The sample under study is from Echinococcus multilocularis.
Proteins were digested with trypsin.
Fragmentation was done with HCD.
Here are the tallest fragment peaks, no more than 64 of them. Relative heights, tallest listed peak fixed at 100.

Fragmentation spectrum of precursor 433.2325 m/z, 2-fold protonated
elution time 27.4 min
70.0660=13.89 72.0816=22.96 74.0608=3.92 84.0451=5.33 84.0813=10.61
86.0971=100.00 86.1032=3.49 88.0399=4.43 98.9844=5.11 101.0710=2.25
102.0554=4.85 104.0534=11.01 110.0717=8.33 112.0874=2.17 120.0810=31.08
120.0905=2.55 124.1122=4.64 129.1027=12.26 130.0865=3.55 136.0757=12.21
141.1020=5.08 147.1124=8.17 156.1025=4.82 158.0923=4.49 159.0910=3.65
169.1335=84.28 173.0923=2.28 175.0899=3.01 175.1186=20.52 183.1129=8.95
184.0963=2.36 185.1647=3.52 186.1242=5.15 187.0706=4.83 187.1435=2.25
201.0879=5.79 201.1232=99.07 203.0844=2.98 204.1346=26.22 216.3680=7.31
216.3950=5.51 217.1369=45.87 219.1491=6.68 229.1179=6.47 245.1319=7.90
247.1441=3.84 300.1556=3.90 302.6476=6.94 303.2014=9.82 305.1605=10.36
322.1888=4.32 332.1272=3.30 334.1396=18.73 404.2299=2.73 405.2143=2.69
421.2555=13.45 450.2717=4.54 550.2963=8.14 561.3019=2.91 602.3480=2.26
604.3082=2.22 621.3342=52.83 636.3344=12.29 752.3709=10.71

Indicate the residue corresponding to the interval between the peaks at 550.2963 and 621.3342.
The difference is 71.0379, which corresponds to alanine (A), residue mass 71.0371.

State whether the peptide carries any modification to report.
Modifications to report: none.

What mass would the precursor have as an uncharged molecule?
864.450 Da; that is (m/z − 1.00728) times 2.

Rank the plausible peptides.
  LMAEVFR - almost certain

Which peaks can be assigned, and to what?
175.1186,y1
322.1888,y2
421.2555,y3
550.2963,y4
621.3342,y5
752.3709,y6
245.1319,b2
158.0923,y1-NH3
305.1605,y2-NH3
404.2299,y3-NH3
604.3082,y5-NH3
217.1369,a2
173.0923,internal AE-CO
175.0899,internal MA-CO
201.0879,internal AE
201.1232,internal EV-CO
203.0844,internal MA
219.1491,internal VF-CO
229.1179,internal EV
247.1441,internal VF
300.1556,internal AEV
332.1272,internal MAE
72.0816,immonium V
84.0451,immonium E-H2O
86.0971,immonium L/I
102.0554,immonium E
104.0534,immonium M
112.0874,immonium R-NH3
120.0810,immonium F